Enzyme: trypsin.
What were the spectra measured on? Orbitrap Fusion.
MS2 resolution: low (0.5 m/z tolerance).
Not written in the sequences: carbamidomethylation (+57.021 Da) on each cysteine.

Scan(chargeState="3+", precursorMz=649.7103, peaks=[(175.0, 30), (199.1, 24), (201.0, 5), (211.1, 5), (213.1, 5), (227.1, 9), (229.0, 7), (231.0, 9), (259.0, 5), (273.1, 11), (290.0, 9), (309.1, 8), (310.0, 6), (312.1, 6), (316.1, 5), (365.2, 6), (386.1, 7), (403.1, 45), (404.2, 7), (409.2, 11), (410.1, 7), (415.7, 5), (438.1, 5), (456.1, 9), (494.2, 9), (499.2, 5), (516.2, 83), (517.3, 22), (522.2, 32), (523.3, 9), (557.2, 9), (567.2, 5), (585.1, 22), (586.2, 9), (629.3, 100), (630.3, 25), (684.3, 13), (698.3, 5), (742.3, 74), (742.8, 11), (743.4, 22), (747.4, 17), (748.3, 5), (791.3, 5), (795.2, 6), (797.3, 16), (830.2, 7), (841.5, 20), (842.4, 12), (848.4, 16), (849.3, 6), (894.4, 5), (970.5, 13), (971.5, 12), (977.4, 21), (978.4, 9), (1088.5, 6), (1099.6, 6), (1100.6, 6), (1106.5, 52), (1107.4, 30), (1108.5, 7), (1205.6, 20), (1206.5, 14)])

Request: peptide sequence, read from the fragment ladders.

The precursor appears at m/z 649.7103 with charge 3+; its neutral mass is 1946.109 Da.

y series, C-terminal end first, starting from the mass of water plus a proton (19.018):
y1 175.0: +156.0 = R
y2 290.0: +115.0 = D
y3 403.1: +113.1 = L/I
y4 516.2: +113.1 = L/I
y5 629.3: +113.1 = L/I
y6 742.3: +113.0 = L/I
y7 841.5: +99.2 = V
y8 970.5: +129.0 = E
y9 1099.6: +129.1 = E
Subtracting the last y ion from MH+: 847.5 = an unassigned stretch

b ions in order from the N-terminus, measured from a proton (1.007):
b2 211.1: +210.1 = perhaps L/I + P (order unknown)
b3 312.1: +101.0 = T
b4 409.2: +97.1 = P
b5 522.2: +113.0 = L/I
b? 747.4: +225.2 = perhaps K/Q + P (order unknown)
b? 848.4: +101.0 = T
b? 977.4: +129.0 = E
b? 1106.5: +129.1 = E
b? 1205.6: +99.1 = V

Putting the steps together: (210.1 Da)TPL(225.2 Da)TEEVLLLLDR. This is not a full sequence. Any L could be I.

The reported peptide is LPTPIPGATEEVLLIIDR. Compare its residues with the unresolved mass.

210.1 = LP (calculated 210.137)
225.2 = PGA (calculated 225.111)
Its calculated mass is 1946.109 Da, and the precursor gives 1946.109.

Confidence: confident, 99%
Fragment assignments: 175.0 (y1), 290.0 (y2), 403.1 (y3), 516.2 (y4), 629.3 (y5), 742.3 (y6), 841.5 (y7), 970.5 (y8), 1099.6 (y9), 211.1 (b2), 312.1 (b3), 409.2 (b4), 522.2 (b5), 747.4 (b8), 848.4 (b9), 977.4 (b10), 1106.5 (b11), 1205.6 (b12), 273.1 (y2-NH3), 386.1 (y3-NH3), 499.2 (y4-NH3), 415.7 (b9-H2O^2), 1088.5 (b11-H2O), 494.2 (a5), 404.2 (y3 13C), 517.3 (y4 13C), 523.3 (b5 13C), 630.3 (y5 13C), 748.3 (b8 13C), 842.4 (y7 13C), 849.3 (b9 13C), 978.4 (b10 13C), 1107.4 (b11 13C), 1206.5 (b12 13C)